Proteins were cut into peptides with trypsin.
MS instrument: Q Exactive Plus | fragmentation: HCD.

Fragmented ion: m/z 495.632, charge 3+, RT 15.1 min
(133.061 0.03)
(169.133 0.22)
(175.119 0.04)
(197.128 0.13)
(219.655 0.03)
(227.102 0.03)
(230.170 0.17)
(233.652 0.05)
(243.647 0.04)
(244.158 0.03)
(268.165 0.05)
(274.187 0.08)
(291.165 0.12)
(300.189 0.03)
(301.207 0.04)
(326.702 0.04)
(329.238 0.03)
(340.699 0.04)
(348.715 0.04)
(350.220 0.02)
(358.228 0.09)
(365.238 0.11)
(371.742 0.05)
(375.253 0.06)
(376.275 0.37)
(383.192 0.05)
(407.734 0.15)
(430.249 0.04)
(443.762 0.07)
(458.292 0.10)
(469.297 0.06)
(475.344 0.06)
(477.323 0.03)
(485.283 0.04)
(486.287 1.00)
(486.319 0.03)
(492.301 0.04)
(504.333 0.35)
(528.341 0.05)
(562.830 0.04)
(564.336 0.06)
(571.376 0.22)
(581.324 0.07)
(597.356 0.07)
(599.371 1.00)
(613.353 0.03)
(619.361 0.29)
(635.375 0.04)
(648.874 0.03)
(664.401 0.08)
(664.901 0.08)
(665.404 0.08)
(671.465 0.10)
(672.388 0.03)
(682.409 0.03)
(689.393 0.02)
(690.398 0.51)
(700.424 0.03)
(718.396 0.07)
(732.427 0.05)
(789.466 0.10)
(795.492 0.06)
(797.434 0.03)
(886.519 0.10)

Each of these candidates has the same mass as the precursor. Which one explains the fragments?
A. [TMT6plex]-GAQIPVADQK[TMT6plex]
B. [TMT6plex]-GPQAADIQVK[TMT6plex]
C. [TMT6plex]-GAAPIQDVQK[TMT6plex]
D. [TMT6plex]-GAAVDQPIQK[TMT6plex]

Best fit: A
b and y ions matched to peaks: 12 for A, 2 for B, 4 for C and 5 for D.

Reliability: near certain
Ions assigned:
| m/z | ion |
|---|---|
| 169.13 | PV-CO internal |
| 197.13 | PV internal |
| 230.17 | tag ion |
| 244.16 | y2-NH3^2 |
| 268.17 | PVA internal |
| 358.23 | b2 |
| 376.28 | y1 |
| 383.19 | PVAD internal |
| 443.76 | y6^2 |
| 458.29 | a3 |
| 486.29 | b3 |
| 504.33 | y2 |
| 564.34 | y8^2 |
| 571.38 | a4 |
| 599.37 | b4 |
| 619.36 | y3 |
| 672.39 | y4-H2O |
| 690.40 | y4 |
| 789.47 | y5 |
| 795.49 | b6 |
| 886.52 | y6 |